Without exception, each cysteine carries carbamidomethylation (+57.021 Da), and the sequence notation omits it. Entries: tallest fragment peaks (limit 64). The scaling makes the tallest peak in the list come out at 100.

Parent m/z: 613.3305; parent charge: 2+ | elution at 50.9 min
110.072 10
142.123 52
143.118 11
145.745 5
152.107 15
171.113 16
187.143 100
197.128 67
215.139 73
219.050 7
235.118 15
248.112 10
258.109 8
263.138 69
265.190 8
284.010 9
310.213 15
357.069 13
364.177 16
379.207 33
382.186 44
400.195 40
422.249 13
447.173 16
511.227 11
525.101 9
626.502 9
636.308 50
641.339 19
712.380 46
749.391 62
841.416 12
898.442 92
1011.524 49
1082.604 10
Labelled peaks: 263.138 y2 | 400.195 y3 | 641.339 y5 | 712.380 y6 | 841.416 y7 | 898.442 y8 | 1011.524 y9 | 215.139 b2 | 382.186 y3-H2O | 511.227 y4-NH3 | 197.128 b2-H2O | 310.213 b3-H2O | 187.143 a2 | 143.118 internal-LG-CO | 171.113 internal-LG | 235.118 internal-HP | 258.109 internal-GEA | 379.207 internal-LQH | 110.072 imm. H
Candidate peptides:
1) LTLGEALQHPF [0.99]
Chemical formula: C57H88N14O16; Precursor error: -3.1 ppm; Intensity explained: 71%; Bonds covered: 7 of 10; Protein: Dual specificity protein kinase CLK2 (CLK2, P49760); Observed mass: 1224.646 Da; Order taken from the database: L1-T2, L7-Q8, P10-F11

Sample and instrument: Organism(s): Homo sapiens. Ion dissociation was performed by HCD.